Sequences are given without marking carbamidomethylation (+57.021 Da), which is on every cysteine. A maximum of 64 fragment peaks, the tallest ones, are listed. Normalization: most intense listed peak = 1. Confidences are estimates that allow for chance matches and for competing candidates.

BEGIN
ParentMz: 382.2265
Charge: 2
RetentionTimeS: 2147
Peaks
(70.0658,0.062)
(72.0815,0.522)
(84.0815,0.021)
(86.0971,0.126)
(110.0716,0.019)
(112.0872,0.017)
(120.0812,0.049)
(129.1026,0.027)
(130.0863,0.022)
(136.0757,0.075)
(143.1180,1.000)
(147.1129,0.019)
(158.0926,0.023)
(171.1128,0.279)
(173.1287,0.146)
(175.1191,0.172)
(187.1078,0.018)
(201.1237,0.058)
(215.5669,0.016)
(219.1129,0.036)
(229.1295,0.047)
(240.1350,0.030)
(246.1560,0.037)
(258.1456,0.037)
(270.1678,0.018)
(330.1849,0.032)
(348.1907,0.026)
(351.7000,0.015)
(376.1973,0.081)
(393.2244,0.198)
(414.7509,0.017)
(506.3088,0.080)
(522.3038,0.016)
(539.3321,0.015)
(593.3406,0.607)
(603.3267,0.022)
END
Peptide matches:
1. AVSIFAR 0.99
Modified residues: none
Molecular formula: C35H58N10O9
Theoretical neutral mass: 762.4388 Da
Cleavages seen: 5 of 6
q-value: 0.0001
Protein match: Acyl-CoA hydratase (FRAAL0396, Q0RTM7)
Protein positions: 93-99
Organism: Frankia alni
Neutral mass: 762.438 Da
Interpreted peaks: y1 = 175.1191, y2 = 246.1560, y3 = 393.2244, y4 = 506.3088, y5 = 593.3406, b2 = 171.1128, b3 = 258.1456, y1-NH3 = 158.0926, y2-NH3 = 229.1295, y3-NH3 = 376.1973, b3-H2O = 240.1350, a2 = 143.1180, int(SI-CO) = 173.1287, int(VS) = 187.1078, int(SI) = 201.1237, int(FA) = 219.1129, int(SIF) = 348.1907, immonium V = 72.0815, immonium L/I = 86.0971, immonium R-NH3 = 112.0872, immonium F = 120.0812

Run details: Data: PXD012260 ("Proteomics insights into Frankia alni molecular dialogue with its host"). The sample derives from Frankia alni ACN14a. Sample conditions: strain: ACN14a. Digestion protease: trypsin. MS used: Q Exactive.